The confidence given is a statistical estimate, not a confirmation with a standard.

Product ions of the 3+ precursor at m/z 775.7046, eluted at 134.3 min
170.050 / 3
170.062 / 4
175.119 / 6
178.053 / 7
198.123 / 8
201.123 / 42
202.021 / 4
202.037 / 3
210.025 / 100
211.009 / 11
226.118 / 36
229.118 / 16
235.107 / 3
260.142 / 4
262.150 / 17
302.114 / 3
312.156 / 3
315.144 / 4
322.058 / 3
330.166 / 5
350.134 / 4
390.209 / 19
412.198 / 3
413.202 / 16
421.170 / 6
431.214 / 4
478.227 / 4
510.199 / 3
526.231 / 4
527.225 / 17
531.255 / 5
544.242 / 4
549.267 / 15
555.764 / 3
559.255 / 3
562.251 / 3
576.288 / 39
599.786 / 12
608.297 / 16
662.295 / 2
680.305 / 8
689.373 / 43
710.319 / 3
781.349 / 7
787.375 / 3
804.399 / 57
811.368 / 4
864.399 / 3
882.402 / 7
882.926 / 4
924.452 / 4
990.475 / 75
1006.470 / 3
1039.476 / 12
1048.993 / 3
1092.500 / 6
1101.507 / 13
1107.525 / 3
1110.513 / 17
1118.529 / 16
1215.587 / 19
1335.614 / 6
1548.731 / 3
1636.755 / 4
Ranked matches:
#1 DLTTMKSFDAPQWDLWQSR (confidence 99%)
Modifications: none
Formula: C104H153N27O32S
Calculated mass: 2324.0896 Da
Intensity explained: 73%
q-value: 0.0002
Neutral mass: 2324.092 Da
Residues the ladder does not order: D1-L2, K6-S7
Explained peaks:
| m/z | ion |
|---|---|
| 175.12 | y1 |
| 198.12 | int(PQ-CO) |
| 201.12 | a2 |
| 226.12 | int(PQ) |
| 229.12 | b2 |
| 235.11 | int(SF) |
| 260.14 | int(MK) |
| 262.15 | y2 |
| 302.11 | int(WD) |
| 312.16 | b3-H2O |
| 315.14 | int(QW) |
| 330.17 | b3 |
| 350.13 | int(SFD) |
| 390.21 | y3 |
| 412.20 | int(PQW) |
| 413.20 | b4-H2O |
| 421.17 | int(SFDA) |
| 431.21 | b4 |
| 478.23 | int(KSFD) |
| 527.23 | int(PQWD) |
| 544.24 | b5-H2O |
| 555.76 | b10++ |
| 559.26 | y4-NH3 |
| 562.25 | b5 |
| 576.29 | y4 |
| 599.79 | y9-NH3++ |
| 608.30 | y9++ |
| 689.37 | y5 |
| 787.38 | y6-NH3 |
| 804.40 | y6 |
| 924.45 | b8 |
| 990.48 | y7 |
| 1039.48 | b9 |
| 1048.99 | y17++ |
| 1092.50 | b10-H2O |
| 1101.51 | y8-NH3 |
| 1110.51 | b10 |
| 1118.53 | y8 |
| 1215.59 | y9 |
| 1335.61 | b12 |
| 1548.73 | y12 |

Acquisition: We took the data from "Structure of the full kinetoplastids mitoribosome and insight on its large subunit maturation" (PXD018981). Organisms in this study: Leishmania tarentolae and Trypanosoma cruzi cruzi. Digestion: trypsin. Which instrument? Q Exactive.